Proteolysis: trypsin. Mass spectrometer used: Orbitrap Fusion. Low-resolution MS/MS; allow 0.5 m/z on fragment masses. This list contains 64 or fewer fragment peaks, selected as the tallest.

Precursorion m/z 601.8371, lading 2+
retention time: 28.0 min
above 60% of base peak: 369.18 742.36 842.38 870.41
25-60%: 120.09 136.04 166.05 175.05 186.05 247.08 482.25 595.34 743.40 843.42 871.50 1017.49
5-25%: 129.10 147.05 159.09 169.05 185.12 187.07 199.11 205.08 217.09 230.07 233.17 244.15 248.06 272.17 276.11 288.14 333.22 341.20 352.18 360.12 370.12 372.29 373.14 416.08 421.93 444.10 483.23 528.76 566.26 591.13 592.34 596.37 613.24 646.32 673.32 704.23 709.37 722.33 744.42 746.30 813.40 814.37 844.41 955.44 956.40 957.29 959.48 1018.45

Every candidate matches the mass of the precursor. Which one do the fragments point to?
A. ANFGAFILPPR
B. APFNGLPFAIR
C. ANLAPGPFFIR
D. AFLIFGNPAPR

Candidate A. How many b and y ions match? 12 for A, 6 for B, 7 for C and 5 for D.

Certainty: 99%
Peak identities: 175.05 y1+, 272.17 y2+, 369.18 y3+, 482.25 y4+, 595.34 y5+, 742.36 y6+, 813.40 y7+, 870.41 y8+, 1017.49 y9+, 566.26 y10++, 186.05 b2+, 333.22 b3+, 352.18 y3-NH3+, 169.05 b2-NH3+, 373.14 b4-NH3+, 444.10 b5-NH3+, 120.09 F immonium, 370.12 y3+ 13C, 483.23 y4+ 13C, 596.37 y5+ 13C, 743.40 y6+ 13C, 814.37 y7+ 13C, 871.50 y8+ 13C, 1018.45 y9+ 13C